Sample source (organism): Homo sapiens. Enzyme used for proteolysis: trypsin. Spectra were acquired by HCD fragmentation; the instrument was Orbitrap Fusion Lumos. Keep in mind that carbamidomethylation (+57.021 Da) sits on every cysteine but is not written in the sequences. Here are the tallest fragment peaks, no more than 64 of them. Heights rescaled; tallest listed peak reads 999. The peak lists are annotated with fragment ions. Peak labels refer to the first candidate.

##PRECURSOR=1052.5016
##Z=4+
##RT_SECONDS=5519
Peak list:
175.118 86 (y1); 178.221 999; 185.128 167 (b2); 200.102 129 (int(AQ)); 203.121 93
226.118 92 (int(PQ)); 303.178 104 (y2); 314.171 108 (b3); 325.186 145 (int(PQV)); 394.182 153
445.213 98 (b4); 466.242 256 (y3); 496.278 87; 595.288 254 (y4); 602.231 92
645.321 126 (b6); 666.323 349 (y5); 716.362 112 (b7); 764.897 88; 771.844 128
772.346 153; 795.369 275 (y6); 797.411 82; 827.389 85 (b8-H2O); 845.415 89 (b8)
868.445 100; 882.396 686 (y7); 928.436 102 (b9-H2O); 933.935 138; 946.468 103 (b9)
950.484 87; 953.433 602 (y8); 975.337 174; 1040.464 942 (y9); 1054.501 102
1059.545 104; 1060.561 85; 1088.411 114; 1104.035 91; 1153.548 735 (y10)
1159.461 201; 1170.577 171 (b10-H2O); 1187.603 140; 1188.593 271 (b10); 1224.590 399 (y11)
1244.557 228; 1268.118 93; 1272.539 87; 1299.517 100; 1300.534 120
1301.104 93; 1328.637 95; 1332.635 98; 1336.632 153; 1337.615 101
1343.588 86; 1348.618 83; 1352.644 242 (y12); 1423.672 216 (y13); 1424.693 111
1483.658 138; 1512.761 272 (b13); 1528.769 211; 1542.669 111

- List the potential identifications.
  {"ALEMSLAETK[+114.0429]PQVPSCQEEEDLALAQALSASEAEYQR": "99%"}

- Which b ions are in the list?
  b2, b3, b4, b6, b7, b8, b9, b10 and b13.

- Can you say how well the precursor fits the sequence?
  Using the theoretical m/z of 1052.5006, one obtains an error of +1.0 ppm.

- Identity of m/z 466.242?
  That's y3 at m/z 466.242, in other words the last 3 residues (YQR), charge 1+.